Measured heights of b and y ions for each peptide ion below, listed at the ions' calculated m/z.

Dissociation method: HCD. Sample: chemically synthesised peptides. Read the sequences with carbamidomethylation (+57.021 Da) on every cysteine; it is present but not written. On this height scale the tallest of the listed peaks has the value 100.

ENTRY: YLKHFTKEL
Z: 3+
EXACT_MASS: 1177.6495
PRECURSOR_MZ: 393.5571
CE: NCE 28
(132.102,59) (y1)
(261.145,7) (y2)
(271.658,13) (b4++)
(277.155,16) (b2)
(319.181,8) (y5++)
(387.711,78) (y6++)
(389.239,29) (y3)
(395.716,10) (b6++)
(451.758,95) (y7++)
(459.763,27) (b7++)
(490.287,45) (y4)
(508.300,100) (y8++)
(524.285,63) (b8++)
(542.309,14) (b4)
(637.356,42) (y5)
(774.414,71) (y6)
(790.425,18) (b6)
(902.509,9) (y7)
END

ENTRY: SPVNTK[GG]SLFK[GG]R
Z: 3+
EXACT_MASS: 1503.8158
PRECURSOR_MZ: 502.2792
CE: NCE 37
(175.119,34) (y1)
(185.092,29) (b2)
(282.666,3) (y3++)
(284.160,10) (b3)
(339.208,3) (y4++)
(398.203,7) (b4)
(417.257,27) (y2)
(499.251,11) (b5)
(554.317,12) (y7++)
(564.325,85) (y3)
(677.409,38) (y4)
(764.441,100) (y5)
(1006.579,10) (y6)
(1107.627,11) (y7)
(1221.670,5) (y8)
END

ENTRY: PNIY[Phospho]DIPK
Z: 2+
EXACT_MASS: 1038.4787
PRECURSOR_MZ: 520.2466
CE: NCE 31
(147.113,16) (y1)
(212.103,47) (b2)
(244.166,100) (y2)
(325.187,14) (b3)
(357.250,22) (y3)
(414.699,1) (y6++)
(472.277,4) (y4)
(568.217,13) (b4)
(683.244,74) (b5)
(715.306,23) (y5)
(796.328,21) (b6)
(828.390,26) (y6)
(942.433,34) (y7)
END